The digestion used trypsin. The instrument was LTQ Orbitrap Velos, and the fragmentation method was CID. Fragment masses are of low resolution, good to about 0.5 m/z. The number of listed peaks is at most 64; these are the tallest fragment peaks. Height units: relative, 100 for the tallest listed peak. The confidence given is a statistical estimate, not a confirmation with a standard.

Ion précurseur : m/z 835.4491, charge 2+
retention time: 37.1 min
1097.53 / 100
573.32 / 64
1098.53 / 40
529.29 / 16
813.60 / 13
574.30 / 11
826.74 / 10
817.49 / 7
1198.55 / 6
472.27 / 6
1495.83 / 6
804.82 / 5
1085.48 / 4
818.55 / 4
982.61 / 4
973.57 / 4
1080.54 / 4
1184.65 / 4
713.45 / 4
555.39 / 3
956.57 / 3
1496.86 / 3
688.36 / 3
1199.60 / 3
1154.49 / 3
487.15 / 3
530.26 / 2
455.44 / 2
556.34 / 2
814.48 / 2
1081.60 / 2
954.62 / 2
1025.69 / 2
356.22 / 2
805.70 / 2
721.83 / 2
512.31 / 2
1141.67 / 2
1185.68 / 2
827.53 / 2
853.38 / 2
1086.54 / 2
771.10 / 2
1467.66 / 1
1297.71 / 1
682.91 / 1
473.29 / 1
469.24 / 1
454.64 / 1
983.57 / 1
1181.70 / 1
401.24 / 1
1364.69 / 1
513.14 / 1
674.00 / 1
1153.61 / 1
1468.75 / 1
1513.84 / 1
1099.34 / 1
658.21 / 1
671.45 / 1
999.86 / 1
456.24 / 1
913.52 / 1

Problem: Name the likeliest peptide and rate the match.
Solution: LNQIVEREDTPSIR
Probability correct: 99%

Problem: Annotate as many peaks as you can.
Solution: 1097.53: b9 | 573.32: y5 | 1098.53: b9 13C | 574.30: y5 13C | 826.74: precursor-H2O 2+ | 817.49: y7 | 1198.55: b10 | 472.27: y4 | 1495.83: b13 | 1085.48: y9-NH3 | 818.55: y7 13C | 982.61: b8 | 973.57: y8 | 1080.54: b9-NH3 | 1184.65: y10-NH3 | 555.39: y5-H2O | 956.57: y8-NH3 | 1496.86: b13 13C | 688.36: y6 | 1199.60: b10 13C | 1081.60: b9-NH3 13C | 954.62: a8 | 356.22: b3 | 1185.68: y10-NH3 13C | 1086.54: y9-NH3 13C | 473.29: y4 13C | 983.57: b8 13C

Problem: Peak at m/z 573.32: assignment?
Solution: The identity of the m/z 573.32 peak is y5: the last 5 residues (TPSIR), charge 1+.

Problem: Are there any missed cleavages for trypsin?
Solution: Missed cleavages: 1; C-terminal to R7.

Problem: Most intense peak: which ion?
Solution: m/z 1097.53 is labelled b9, which refers to the first 9 residues (LNQIVERED), charge 1+.

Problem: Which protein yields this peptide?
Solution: 50S ribosomal protein L30 (HDF16_000761, A0A7W7ZAB0, Granulicella aggregans), residues 37 to 50 (other genes whose proteins hold it: 1).